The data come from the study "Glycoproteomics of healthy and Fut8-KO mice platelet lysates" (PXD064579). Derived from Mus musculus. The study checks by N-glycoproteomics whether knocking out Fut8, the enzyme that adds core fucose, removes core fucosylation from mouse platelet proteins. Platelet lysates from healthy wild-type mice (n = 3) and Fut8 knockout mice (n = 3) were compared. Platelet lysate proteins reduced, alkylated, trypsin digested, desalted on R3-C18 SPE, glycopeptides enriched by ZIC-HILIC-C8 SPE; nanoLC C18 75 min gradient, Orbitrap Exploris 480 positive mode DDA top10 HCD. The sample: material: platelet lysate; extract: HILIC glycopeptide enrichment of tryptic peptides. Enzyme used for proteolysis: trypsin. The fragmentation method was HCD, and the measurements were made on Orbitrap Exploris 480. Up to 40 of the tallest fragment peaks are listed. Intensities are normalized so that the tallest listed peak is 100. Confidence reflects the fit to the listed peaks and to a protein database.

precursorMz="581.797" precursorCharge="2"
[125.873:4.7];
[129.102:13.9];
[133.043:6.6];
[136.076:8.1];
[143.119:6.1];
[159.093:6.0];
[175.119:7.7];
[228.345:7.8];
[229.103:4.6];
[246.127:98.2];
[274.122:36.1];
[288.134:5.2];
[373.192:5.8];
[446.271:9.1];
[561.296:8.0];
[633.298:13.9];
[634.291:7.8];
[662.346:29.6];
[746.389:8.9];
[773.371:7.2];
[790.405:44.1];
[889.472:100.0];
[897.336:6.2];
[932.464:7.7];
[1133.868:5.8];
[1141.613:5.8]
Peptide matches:
* C[Carbamidomethyl]IVQTDAISR, probability 99%
Modifications: carbamidomethylation on C1
Molecular formula: C47H83N15O17S
Share of listed intensity explained: 76%
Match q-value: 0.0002
Protein match: von Willebrand factor (Vwf, Q8CIZ8)
Protein positions: 2605-2614
Taxon: Mus musculus
Neutral mass: 1161.579 Da
Interpreted peaks: y1 at 175.119, y4 at 446.271, y5 at 561.296, y6 at 662.346, y7 at 790.405, y8 at 889.472, b2 at 274.122, b3 at 373.192, y7-NH3 at 773.371, a1 at 133.043, a2 at 246.127